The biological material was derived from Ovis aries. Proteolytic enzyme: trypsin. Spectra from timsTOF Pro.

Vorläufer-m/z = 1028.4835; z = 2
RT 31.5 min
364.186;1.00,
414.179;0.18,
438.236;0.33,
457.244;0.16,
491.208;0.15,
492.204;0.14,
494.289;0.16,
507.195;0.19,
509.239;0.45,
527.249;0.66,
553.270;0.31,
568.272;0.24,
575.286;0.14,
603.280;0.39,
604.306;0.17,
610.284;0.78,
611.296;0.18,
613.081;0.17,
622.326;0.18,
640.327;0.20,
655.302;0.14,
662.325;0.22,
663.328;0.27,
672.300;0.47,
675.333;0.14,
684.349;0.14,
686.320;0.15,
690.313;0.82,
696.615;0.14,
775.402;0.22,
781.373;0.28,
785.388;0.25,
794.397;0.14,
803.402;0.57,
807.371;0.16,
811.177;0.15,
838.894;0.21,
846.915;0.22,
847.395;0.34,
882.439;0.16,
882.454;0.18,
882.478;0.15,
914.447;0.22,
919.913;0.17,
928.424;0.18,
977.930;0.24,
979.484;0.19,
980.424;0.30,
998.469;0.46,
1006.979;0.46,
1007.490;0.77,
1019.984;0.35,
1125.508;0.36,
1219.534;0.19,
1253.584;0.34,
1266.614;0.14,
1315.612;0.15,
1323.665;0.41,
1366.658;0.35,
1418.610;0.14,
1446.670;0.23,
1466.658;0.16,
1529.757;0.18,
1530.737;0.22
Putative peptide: SLYYYIQQDTK(carb)GDYQK (prob. 90%)
Modifications: carbamylation on K11
Error: -3.0 ppm
Bond coverage: 11 of 15
From protein: Annexin A2 (ANXA2, A2SW69)
Taxon: Ovis aries
Neutral mass: 2054.952 Da
Stretches of unproven order: S1-L2, Q8-D9, Y14-K16
Ions assigned:
- 364.186: b3
- 438.236: y3
- 509.239: b4-H2O
- 527.249: b4
- 553.270: y4
- 568.272: int YYIQ
- 603.280: int LYYY
- 610.284: y5
- 672.300: b5-H2O
- 675.333: y11-NH3++
- 690.313: b5
- 775.402: a6
- 781.373: y6
- 785.388: b6-H2O
- 803.402: b6
- 882.439: y7
- 914.447: b7-NH3
- 919.913: y14-NH3++
- 928.424: y14++
- 980.424: y8-NH3
- 1019.984: precursor-NH3++
- 1125.508: y9
- 1253.584: y10
- 1366.658: y11
- 1446.670: b11